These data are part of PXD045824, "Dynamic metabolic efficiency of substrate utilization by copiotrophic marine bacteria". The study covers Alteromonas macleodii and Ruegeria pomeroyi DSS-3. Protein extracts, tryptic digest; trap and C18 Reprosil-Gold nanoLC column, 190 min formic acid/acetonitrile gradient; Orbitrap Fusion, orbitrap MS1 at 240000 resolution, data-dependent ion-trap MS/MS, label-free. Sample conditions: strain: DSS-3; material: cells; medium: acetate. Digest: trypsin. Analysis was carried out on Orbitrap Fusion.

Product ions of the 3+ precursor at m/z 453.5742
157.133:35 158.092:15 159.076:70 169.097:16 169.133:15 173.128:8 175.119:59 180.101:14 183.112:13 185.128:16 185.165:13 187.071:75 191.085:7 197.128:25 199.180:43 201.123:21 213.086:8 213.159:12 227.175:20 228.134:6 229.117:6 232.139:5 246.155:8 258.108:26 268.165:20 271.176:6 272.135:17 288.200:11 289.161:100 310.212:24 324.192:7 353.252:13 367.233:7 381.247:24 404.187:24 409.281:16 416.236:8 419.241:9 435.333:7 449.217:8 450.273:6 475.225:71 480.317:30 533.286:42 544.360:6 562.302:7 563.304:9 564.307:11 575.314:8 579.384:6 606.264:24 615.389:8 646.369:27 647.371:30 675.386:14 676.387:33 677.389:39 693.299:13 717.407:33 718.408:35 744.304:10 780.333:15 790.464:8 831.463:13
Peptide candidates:
1. APVIVVSSMADNR	confident
Monoisotopic mass: 1357.7024 Da; Precursor error: -1.2 ppm; Backbone bonds with an ion: 11 of 12; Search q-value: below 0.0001; From protein: DNA-binding response regulator, LuxR family (SPO1507, Q5LTA7); Protein's organism: Ruegeria pomeroyi
Fragment ions:
175.12,y1
289.16,y2
404.19,y3
475.23,y4
606.26,y5
693.30,y6
780.33,y7
169.10,b2
268.17,b3
381.25,b4
480.32,b5
579.38,b6
158.09,y1-NH3
272.14,y2-NH3
353.25,a4
310.21,internal PVI
409.28,internal PVIV
Another precursor seems to contribute: DAALNMLR, 2+, precursor 452.24. Ions: b2 187.07, b3 258.11, y2 288.20, y3 419.24, y4 533.29, y5 646.37, y6 717.41